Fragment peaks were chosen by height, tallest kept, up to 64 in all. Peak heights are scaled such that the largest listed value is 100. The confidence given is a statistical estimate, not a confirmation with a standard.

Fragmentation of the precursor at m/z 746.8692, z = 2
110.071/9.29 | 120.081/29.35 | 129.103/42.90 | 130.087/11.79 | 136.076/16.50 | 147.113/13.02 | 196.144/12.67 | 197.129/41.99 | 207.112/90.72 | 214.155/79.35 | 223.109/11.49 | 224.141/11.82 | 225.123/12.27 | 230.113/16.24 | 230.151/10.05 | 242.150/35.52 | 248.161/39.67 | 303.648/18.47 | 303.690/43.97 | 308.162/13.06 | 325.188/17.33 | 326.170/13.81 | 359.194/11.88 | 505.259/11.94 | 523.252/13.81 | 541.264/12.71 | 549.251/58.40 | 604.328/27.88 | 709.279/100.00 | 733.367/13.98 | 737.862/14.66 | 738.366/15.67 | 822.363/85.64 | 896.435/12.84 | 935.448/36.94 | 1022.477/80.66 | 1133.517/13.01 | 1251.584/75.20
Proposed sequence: QLTQSLLC[+57.0215]GDETK
Chance of being right: 0.99
PTMs: carbamidomethylation on C8
Precursor error: -0.0 ppm
Share of listed intensity explained: 69%
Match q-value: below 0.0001
Taxon: Streptococcus mutans
Peak labels:
* 129.103 = y1-H2O+
* 130.087 = y1-NH3+
* 147.113 = y1+
* 214.155 = a2+
* 224.141 = b2-H2O+
* 225.123 = b2-NH3+
* 230.113 = int TQ
* 230.151 = y2-H2O+
* 242.150 = b2+
* 248.161 = y2+
* 325.188 = b3-H2O+
* 326.170 = b3-NH3+
* 359.194 = y3-H2O+
* 541.264 = b5-NH3+
* 549.251 = y5+
* 709.279 = y6+
* 737.862 = parent-H2O++
* 738.366 = parent-NH3++
* 822.363 = y7+
* 935.448 = y8+
* 1022.477 = y9+
* 1133.517 = y10-NH3+
* 1251.584 = y11+

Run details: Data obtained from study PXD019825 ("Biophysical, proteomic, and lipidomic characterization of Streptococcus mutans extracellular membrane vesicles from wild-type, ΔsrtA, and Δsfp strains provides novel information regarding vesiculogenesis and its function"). Species: Streptococcus mutans serotype C. Conditions of this sample: material: cytoplasmic membrane; medium: Terleckyj defined medium; genotype: wild type. Peptides were generated by digestion with trypsin. Recorded on Q Exactive HF.